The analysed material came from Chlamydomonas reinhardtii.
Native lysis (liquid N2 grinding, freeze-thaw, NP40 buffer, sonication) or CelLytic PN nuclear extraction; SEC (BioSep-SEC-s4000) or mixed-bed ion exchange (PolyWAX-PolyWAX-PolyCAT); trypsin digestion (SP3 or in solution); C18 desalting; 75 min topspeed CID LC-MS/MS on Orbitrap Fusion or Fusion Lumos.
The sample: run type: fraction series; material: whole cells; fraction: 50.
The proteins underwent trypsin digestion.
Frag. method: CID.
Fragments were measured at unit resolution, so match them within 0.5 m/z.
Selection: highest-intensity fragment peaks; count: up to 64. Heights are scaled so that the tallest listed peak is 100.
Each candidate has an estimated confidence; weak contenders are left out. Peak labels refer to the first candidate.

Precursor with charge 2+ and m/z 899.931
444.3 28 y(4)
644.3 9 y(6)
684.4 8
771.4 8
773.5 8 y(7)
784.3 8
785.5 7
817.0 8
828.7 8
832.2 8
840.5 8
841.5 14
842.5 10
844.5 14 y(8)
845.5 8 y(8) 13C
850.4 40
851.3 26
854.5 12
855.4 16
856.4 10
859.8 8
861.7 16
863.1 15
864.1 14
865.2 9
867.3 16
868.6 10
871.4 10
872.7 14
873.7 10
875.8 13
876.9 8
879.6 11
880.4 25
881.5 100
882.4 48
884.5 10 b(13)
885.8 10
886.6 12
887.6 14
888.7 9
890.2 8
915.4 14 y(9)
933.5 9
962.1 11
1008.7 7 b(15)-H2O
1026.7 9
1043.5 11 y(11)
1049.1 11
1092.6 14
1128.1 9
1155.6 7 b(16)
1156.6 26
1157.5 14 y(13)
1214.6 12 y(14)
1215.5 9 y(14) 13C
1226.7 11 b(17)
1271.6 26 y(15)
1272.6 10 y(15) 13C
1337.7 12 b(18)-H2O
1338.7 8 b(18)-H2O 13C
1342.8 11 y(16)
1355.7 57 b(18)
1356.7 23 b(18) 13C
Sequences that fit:
* AAAATAAGGGGGAAAEAEPEAK (high)
Elemental formula: C73H119N23O30 | Calculated monoisotopic mass: 1797.8493 Da | Matched intensity: 32% | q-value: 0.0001 | Protein: THUMP domain-containing protein (CHLRE_14g629550v5, A0A2K3CYK3) | Position in protein: 120-141 | Species: Chlamydomonas reinhardtii | Order not fixed by the main ion series: A1-A6, G12-A13, P19-K22